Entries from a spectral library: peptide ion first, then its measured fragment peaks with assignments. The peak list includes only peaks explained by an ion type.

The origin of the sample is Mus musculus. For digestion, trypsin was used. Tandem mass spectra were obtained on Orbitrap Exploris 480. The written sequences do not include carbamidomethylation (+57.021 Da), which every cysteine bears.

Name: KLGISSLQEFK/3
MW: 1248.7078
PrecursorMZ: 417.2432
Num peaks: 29
120.080 59 imm. F
129.101 65 y1-H2O+
130.085 40 y1-NH3+
141.102 11 b3-H2O++
143.116 32 internal-LG-CO
147.112 55 y1+
171.112 27 internal-LG
173.128 21 internal-IS-CO
201.122 7 internal-IS
230.112 9 internal-QE-CO
240.097 19 internal-QE-H2O
242.151 9 internal-LQ
258.106 19 internal-QE
258.141 10 internal-GIS
294.179 76 y2+
299.206 12 b3+
345.175 7 internal-GISS
384.297 22 a4+
412.289 29 b4+
423.223 16 y3+
481.313 12 b5-H2O+
533.271 33 y4-H2O+
534.252 100 y4-NH3+
551.279 35 y4+
558.361 7 a6+
568.340 30 b6-H2O+
586.352 46 b6+
664.366 19 y5+
838.425 7 y7+
How sure: 0.99

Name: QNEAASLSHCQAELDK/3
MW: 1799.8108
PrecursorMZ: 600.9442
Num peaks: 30
110.071 66 imm. H
129.102 100 y1-H2O+
130.086 40 y1-NH3+
143.080 13 internal-AA
147.112 62 y1+
173.127 15 internal-SL-CO
201.086 12 internal-EA
201.122 17 internal-SL
225.097 22 b2-H2O+
226.082 30 b2-NH3+
244.092 12 internal-NE
262.138 48 y2+
355.122 38 b3-NH3+
375.223 24 y3+
426.159 19 b4-NH3+
575.304 19 y5+
703.361 17 y6+
704.789 11 b13-H2O++
783.362 13 b8-H2O+
784.339 12 b8-NH3+
863.389 67 y7+
1000.448 82 y8+
1087.481 47 y9+
1208.500 17 b11-H2O+
1287.591 60 y11+
1340.619 16 y12-H2O+
1358.629 67 y12+
1429.659 37 y13+
1540.692 15 y14-H2O+
1558.714 17 y14+
How sure: 0.99

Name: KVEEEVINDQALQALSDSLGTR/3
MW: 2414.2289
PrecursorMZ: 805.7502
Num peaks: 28
143.117 19 internal-LG-CO
157.133 14 internal-AL-CO
171.112 18 internal-LG
175.118 38 y1+
185.128 14 internal-AL
201.123 23 internal-LS
228.135 17 internal-IN
229.117 15 internal-VE
230.075 14 internal-ND
242.150 15 internal-LQ
333.189 16 y3+
533.303 40 y5+
648.330 32 y6+
714.362 58 b6+
735.360 100 y7+
827.452 48 b7+
848.444 91 y8+
919.480 95 y9+
941.495 20 b8+
1029.537 15 y10-H2O+
1030.512 32 y10-NH3+
1047.539 85 y10+
1056.520 30 b9+
1160.624 34 y11+
1184.591 23 b10+
1237.618 21 b11-H2O+
1255.622 98 b11+
1368.713 25 b12+
How sure: 0.99

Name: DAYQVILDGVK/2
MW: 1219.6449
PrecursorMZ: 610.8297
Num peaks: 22
129.102 18 y1-H2O+
130.085 6 y1-NH3+
136.075 100 imm. Y
147.112 12 y1+
157.097 5 internal-GV
159.076 15 a2+
187.070 8 b2+
228.133 4 internal-QV
235.106 33 internal-AY
286.139 4 internal-LDG
292.127 20 internal-YQ
303.201 18 y3+
342.201 6 internal-ILD
350.133 9 b3+
385.208 4 internal-LDGV
478.192 3 b4+
531.312 16 y5+
644.394 34 y6+
743.462 40 y7+
854.493 18 y8-NH3+
871.521 17 y8+
1034.574 5 y9+
How sure: 0.99

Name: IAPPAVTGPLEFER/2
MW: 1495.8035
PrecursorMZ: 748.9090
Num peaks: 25
120.080 7 imm. F
141.102 4 internal-AP-CO
143.117 4 internal-AV-CO
157.134 2 a2+
169.096 10 internal-AP
171.112 4 internal-AV
173.128 2 internal-VT-CO
175.118 9 y1+
185.128 3 b2+
195.112 3 internal-PP
201.122 4 internal-VT
266.149 5 internal-APP
268.164 4 internal-PAV
365.217 5 internal-PPAV
369.211 1 internal-PAVT
451.227 2 y3+
466.263 2 internal-PPAVT
790.407 8 y6+
847.426 19 y7+
948.474 31 y8+
1047.540 14 y9+
1118.573 15 y10+
1197.616 3 y11-H2O+
1215.631 49 y11+
1312.682 100 y12+
How sure: 0.99